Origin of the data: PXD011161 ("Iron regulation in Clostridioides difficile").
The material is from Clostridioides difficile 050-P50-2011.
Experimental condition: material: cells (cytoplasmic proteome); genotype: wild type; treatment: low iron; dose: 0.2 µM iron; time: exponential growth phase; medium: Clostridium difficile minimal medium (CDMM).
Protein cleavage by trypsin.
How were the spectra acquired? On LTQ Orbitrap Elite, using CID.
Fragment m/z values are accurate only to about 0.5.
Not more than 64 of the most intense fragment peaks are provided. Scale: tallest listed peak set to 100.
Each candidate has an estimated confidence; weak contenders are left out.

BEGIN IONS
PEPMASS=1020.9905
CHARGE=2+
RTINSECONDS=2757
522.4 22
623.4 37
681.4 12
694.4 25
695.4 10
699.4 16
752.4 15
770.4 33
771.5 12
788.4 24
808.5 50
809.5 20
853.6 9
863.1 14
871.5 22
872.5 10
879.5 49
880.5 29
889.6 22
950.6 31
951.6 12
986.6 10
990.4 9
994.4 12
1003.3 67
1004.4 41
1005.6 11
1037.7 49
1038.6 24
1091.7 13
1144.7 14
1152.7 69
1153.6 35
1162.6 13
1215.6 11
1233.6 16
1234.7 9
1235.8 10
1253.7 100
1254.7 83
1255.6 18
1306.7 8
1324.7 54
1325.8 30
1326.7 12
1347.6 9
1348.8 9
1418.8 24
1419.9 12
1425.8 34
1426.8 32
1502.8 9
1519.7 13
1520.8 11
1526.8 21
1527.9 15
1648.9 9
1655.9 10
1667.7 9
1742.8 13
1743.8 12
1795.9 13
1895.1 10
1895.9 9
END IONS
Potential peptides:
1) AGAVSETTATDSAANATFEVK, 0.99
Mods: none
Theoretical neutral mass: 2039.9647 Da
Cleavages seen: 16 of 20
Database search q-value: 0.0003
Residues the ladder does not order: A1-V4, F18-E19
Annotated peaks: y4 522.4, y5 623.4, y6 694.4, y6 M+1 695.4, b8-H2O 699.4, b9-H2O 770.4, b9-H2O M+1 771.5, b9 788.4, y7 808.5, y7 M+1 809.5, y17-H2O++ 863.1, b10-H2O 871.5, b10-H2O M+1 872.5, y8 879.5, y8 M+1 880.5, b10 889.6, y9 950.6, y9 M+1 951.6, b11-H2O 986.6, y10 1037.7, y10 M+1 1038.6, b12 1091.7, y11 1152.7, y11 M+1 1153.6, b13 1162.6, b14-H2O 1215.6, b14 1233.6, b14 M+1 1234.7, y12 1253.7, y12 M+1 1254.7, y13-H2O 1306.7, y13 1324.7, y13 M+1 1325.8, b15 1347.6, b15 M+1 1348.8, b16 1418.8, b16 M+1 1419.9, y14 1425.8, y14 M+1 1426.8, b17-NH3 1502.8, b17 1519.7, b17 M+1 1520.8, y15 1526.8, y15 M+1 1527.9, b18-H2O 1648.9, y16 1655.9, y17 1742.8, y17 M+1 1743.8, b19 1795.9, b20 1895.1, b20 M+1 1895.9